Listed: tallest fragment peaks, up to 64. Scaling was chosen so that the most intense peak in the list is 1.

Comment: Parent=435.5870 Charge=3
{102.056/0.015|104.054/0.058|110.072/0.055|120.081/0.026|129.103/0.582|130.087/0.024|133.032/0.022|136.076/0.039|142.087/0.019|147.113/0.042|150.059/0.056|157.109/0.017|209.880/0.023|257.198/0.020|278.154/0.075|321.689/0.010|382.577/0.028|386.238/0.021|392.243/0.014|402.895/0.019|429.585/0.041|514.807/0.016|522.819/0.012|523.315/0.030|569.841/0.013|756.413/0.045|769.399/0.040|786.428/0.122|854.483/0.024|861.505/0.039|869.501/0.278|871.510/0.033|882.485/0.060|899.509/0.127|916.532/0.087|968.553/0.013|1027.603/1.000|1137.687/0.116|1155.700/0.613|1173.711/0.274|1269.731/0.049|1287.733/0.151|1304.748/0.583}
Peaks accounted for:
| m/z | ion |
|---|---|
| 102.056 | immonium E |
| 104.054 | immonium M |
| 150.059 | y1 |
| 157.109 | b2++ |
| 257.198 | internal-KK |
| 278.154 | y2 |
| 321.689 | b5++ |
| 386.238 | internal-SGIK |
| 429.585 | p-H2O+++ |
| 569.841 | b10-NH3++ |
| 769.399 | b7-NH3 |
| 786.428 | b7 |
| 871.510 | a8 |
| 882.485 | b8-NH3 |
| 899.509 | b8 |
| 1027.603 | b9 |
| 1137.687 | b10-H2O |
| 1155.700 | b10 |
| 1304.748 | p |
Top candidate: RRISESGIKKM
Probability: 0.99
Error: -0.2 ppm
Matched intensity: 61%
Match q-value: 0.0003
Taxon: Homo sapiens
Observed mass: 1303.739 Da

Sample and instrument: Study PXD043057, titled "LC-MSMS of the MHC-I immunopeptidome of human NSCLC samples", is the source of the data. The sample under study is from Homo sapiens. The sample: material: lung tumor tissue; clinical group: non-small cell lung carcinoma; extract: MHC class I immunoprecipitation (W6/32), eluted peptides. Take into account that no protease digestion was applied to these peptides. Measured on orbitrap.